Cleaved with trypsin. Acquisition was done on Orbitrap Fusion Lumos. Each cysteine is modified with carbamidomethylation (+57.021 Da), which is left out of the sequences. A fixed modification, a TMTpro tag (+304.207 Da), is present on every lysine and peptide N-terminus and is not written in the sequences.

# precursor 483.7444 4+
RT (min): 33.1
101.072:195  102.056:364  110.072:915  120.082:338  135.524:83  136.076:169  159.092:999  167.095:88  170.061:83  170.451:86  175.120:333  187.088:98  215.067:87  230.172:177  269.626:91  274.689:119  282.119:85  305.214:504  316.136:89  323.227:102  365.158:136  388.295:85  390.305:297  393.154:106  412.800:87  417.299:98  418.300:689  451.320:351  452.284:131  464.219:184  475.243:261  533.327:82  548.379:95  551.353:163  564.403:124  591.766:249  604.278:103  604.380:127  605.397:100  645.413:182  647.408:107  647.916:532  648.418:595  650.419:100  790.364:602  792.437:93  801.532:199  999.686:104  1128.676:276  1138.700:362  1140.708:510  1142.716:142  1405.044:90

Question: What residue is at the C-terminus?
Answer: R = arginine.

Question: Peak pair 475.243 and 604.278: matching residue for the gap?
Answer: The observed gap, 129.035, agrees with the residue mass of glutamate (E), 129.043.

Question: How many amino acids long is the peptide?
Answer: It has 12 residues.

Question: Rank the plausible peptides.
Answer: LWEQSGHWEHYR [99%]

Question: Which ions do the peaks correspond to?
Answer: Imm-Q = 101.07; Imm-E = 102.06; Imm-H = 110.07; Imm-Y = 136.08; Imm-W = 159.09; y1 = 175.12; int(SGH) = 282.12; whole tag = 305.21; a1 = 390.31; b1 = 418.30; y6²⁺ = 464.22; y3 = 475.24; y9-NH3²⁺ = 591.77; y4 = 604.28; b2 = 604.38; y5 = 790.36

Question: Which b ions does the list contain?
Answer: b1 and b2.

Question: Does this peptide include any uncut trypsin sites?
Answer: None.

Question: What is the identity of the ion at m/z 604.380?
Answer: mz=604.380; ion=b2; description=the first 2 residues (LW), charge 1+